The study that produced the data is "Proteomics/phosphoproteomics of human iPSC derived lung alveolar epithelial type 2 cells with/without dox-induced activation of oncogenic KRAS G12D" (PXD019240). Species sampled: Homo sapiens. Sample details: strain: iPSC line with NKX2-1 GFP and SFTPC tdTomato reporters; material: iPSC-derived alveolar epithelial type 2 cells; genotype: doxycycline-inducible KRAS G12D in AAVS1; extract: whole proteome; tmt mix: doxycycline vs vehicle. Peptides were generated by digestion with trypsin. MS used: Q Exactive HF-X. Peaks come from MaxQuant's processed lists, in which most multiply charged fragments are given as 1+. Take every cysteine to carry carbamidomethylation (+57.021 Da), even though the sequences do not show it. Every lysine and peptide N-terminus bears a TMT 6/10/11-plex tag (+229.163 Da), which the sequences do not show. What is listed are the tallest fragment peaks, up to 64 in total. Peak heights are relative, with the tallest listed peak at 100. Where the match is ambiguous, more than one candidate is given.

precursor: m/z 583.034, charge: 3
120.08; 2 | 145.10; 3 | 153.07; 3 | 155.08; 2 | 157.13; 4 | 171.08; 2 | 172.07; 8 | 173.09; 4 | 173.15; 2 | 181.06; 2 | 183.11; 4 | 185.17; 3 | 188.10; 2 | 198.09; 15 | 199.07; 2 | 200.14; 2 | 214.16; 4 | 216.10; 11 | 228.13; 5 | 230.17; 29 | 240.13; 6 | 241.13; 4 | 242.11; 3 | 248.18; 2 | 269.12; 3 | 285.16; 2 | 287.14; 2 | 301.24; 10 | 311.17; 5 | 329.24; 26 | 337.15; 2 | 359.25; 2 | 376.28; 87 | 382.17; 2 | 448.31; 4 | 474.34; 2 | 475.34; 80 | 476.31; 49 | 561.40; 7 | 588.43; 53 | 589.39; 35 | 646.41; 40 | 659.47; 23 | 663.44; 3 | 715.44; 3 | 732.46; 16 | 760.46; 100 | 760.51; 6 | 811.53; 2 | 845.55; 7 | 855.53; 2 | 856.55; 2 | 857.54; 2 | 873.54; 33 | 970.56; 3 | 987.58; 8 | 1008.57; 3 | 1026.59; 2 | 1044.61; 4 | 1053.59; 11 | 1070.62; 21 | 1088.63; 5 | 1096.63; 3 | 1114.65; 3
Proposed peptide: VFIGNLNTALVK, high or VFIGNLNTAIVK, very low
Leucine and isoleucine cannot be told apart here.
Formula: C76[13C]8H141N17[15N]2O20 | Calculated mass: 1746.0809 Da | Explained intensity: 90% | Measured neutral mass: 1746.080 Da | Residues the ladder does not order: none
Matched peaks under the best match:
120.08; 2 [imm F] | 145.10; 3 [internal TA-CO] | 153.07; 3 [unassigned] | 155.08; 2 [internal TA-H2O] | 157.13; 4 [unassigned] | 171.08; 2 [unassigned] | 172.07; 8 [internal GN] | 173.09; 4 [internal TA] | 173.15; 2 [unassigned] | 181.06; 2 [unassigned] | 183.11; 4 [unassigned] | 185.17; 3 [unassigned] | 188.10; 2 [internal NT-CO] | 198.09; 15 [internal NT-H2O] | 199.07; 2 [unassigned] | 200.14; 2 [internal NL-CO] | 214.16; 4 [unassigned] | 216.10; 11 [internal NT] | 228.13; 5 [internal NL] | 230.17; 29 [intact tag] | 240.13; 6 [unassigned] | 241.13; 4 [unassigned] | 242.11; 3 [unassigned] | 248.18; 2 [unassigned] | 269.12; 3 [internal NTA-H2O] | 285.16; 2 [internal IGN] | 287.14; 2 [internal NTA] | 301.24; 10 [a1] | 311.17; 5 [unassigned] | 329.24; 26 [b1] | 337.15; 2 [unassigned] | 359.25; 2 [y1-NH3] | 376.28; 87 [y1] | 382.17; 2 [unassigned] | 448.31; 4 [a2] | 474.34; 2 [unassigned] | 475.34; 80 [y2] | 476.31; 49 [b2] | 561.40; 7 [a3] | 588.43; 53 [y3] | 589.39; 35 [b3] | 646.41; 40 [b4] | 659.47; 23 [y4] | 663.44; 3 [unassigned] | 715.44; 3 [unassigned] | 732.46; 16 [a5] | 760.46; 100 [b5] | 760.51; 6 [y5] | 811.53; 2 [unassigned] | 845.55; 7 [a6] | 855.53; 2 [b6-H2O] | 856.55; 2 [y6-H2O] | 857.54; 2 [y6-NH3] | 873.54; 33 [b6] | 970.56; 3 [b7-NH3] | 987.58; 8 [b7] | 1008.57; 3 [unassigned] | 1026.59; 2 [unassigned] | 1044.61; 4 [unassigned] | 1053.59; 11 [unassigned] | 1070.62; 21 [b8-H2O] | 1088.63; 5 [b8] | 1096.63; 3 [unassigned] | 1114.65; 3 [unassigned]